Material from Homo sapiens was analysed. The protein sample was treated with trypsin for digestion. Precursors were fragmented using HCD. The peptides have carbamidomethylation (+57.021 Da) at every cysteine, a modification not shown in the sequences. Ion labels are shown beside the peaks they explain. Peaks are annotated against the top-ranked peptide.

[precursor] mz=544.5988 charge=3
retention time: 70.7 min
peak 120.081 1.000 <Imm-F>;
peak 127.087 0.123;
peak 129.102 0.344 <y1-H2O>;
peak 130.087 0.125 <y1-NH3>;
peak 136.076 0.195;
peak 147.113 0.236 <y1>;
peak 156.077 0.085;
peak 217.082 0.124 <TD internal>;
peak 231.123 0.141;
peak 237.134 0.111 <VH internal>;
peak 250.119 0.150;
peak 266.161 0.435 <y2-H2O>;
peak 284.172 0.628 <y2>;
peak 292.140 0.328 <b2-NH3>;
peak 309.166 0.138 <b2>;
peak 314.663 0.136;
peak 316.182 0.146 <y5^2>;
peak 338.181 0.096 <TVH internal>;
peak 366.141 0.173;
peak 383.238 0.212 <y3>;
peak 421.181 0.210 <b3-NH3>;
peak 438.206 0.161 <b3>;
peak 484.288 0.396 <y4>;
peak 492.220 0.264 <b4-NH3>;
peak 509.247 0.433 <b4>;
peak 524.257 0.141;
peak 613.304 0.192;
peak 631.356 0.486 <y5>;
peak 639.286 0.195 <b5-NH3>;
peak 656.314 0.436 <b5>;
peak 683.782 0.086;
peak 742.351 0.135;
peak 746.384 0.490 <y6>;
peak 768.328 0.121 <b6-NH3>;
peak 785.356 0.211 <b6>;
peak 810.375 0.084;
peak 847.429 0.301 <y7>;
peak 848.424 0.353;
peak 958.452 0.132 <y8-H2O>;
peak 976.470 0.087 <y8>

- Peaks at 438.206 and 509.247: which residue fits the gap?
  The residue matching the gap of 71.041 is alanine (A), residue mass 71.037.

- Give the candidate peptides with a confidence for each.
  [Carbamyl]-KHEAFETDFTVHK (0.99)

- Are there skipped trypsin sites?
  1, namely after K1.